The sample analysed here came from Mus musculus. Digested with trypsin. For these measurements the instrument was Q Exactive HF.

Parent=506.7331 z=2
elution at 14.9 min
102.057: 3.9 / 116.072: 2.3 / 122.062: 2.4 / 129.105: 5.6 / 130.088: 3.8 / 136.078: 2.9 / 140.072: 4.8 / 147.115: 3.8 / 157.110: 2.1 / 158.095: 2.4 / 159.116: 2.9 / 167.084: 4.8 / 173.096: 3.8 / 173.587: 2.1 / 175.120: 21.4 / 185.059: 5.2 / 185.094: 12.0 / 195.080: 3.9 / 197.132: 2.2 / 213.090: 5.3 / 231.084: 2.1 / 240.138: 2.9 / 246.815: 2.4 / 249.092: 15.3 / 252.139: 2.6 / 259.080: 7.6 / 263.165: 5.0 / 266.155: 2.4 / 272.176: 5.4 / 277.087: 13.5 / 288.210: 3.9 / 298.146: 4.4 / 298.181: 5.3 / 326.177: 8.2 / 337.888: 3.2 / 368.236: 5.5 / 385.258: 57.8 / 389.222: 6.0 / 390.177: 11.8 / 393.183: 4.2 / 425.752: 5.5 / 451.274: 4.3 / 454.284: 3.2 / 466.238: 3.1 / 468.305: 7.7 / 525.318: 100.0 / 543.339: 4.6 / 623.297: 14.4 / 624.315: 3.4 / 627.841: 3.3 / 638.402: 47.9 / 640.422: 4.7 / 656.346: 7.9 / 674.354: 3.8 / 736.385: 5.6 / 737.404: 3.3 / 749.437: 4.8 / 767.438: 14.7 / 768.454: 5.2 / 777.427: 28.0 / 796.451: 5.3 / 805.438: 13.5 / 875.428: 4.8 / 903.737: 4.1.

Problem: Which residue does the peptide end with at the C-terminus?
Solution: Arginine, written R.

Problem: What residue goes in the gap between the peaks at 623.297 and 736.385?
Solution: It works out to 113.088, which fits leucine or isoleucine (L/I) (residue mass 113.084).

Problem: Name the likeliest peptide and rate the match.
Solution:
1) M[+15.9949]ELGT[+79.9663]PLR [99%]

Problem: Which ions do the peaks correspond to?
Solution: 102.057: immonium E, 157.110: y1-H2O, 158.095: y1-NH3, 175.120: y1, 213.090: b2-CH4SO, 249.092: a2, 263.165: y5-H3PO4^2+, 277.087: b2, 368.236: y3-NH3, 385.258: y3, 525.318: y5-H3PO4, 623.297: y5, 638.402: y6-H3PO4, 736.385: y6, 767.438: y7-H3PO4

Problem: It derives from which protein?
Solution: Serine/arginine repetitive matrix protein 2 (Srrm2, Q8BTI8), residues 951 to 958.

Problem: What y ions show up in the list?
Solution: y1, y3, y5 and y6.

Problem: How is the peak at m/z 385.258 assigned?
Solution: The ion y3 accounts for m/z 385.258: the last 3 residues (PLR), charge 1+.

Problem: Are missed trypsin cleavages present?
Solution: Missed cleavages: none.